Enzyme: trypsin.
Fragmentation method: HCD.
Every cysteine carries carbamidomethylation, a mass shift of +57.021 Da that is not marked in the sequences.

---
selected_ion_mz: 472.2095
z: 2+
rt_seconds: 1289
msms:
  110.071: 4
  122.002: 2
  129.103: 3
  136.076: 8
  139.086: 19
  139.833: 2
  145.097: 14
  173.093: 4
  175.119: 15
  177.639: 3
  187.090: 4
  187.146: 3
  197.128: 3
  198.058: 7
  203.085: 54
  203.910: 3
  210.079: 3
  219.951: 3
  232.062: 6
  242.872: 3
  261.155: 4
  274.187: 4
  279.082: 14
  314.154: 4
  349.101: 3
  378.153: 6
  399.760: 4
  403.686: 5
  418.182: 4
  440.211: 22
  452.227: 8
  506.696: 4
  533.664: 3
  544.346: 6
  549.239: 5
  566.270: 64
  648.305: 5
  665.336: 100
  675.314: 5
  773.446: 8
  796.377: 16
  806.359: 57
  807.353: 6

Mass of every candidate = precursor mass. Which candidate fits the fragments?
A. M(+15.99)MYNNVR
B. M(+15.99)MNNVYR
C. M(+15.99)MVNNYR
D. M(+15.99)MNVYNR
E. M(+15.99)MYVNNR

C fits best.

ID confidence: very strong
Fragment assignments:
* 136.076 = imm Y
* 175.119 = y1
* 279.082 = b2
* 314.154 = b3-CH4SO
* 378.153 = b3
* 440.211 = precursor-CH4SO++
* 452.227 = y3
* 549.239 = y4-NH3
* 566.270 = y4
* 648.305 = y5-NH3
* 665.336 = y5
* 796.377 = y6